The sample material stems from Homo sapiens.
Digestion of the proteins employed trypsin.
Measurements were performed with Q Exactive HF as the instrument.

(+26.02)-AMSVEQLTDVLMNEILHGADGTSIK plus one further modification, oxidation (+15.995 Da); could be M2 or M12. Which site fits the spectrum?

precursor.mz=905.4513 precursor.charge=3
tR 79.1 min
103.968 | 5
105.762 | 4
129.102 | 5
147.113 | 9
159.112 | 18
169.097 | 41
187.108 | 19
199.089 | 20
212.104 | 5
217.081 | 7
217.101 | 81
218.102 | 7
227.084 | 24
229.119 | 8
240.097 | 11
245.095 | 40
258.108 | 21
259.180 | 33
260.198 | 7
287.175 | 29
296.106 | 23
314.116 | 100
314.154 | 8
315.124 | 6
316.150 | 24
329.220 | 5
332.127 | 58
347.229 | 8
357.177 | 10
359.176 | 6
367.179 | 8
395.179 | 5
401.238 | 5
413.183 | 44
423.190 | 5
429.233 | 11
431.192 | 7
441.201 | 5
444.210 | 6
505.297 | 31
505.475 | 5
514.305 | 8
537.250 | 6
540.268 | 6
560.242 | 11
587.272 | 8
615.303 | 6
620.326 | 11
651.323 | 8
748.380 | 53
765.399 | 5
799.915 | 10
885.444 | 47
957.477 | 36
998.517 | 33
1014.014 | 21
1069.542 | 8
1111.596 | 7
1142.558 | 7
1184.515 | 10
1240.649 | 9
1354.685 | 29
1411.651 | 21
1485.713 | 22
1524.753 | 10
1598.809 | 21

Site assignment: M2 ((+26.02)-AM(+15.99)SVEQLTDVLMNEILHGADGTSIK). Supporting ion data: b2 at 245.095, b3 at 332.127 and y18^2 at 957.477. Fit: M2, not M12.

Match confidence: fairly confident
Annotated peaks: 147.113 y1 | 260.198 y2 | 347.229 y3 | 505.297 y5 | 620.326 y6 | 748.380 y8 | 885.444 y9 | 998.517 y10 | 1111.596 y11 | 1240.649 y12 | 1354.685 y13 | 1485.713 y14 | 1598.809 y15 | 799.915 y15^2 | 957.477 y18^2 | 1014.014 y19^2 | 1142.558 y21^2 | 245.095 b2 | 332.127 b3 | 431.192 b4 | 560.242 b5 | 129.102 y1-H2O | 329.220 y3-H2O | 1069.542 y20-NH3^2 | 227.084 b2-H2O | 314.116 b3-H2O | 413.183 b4-H2O | 217.101 a2 | 159.112 internal-SV-CO | 169.097 internal-SV-H2O | 187.108 internal-SV | 217.081 internal-TD | 229.119 internal-VE | 240.097 internal-EQ-H2O | 258.108 internal-EQ | 316.150 internal-SVE | 357.177 internal-VEQ | 359.176 internal-LMN | 429.233 internal-LTDV | 444.210 internal-SVEQ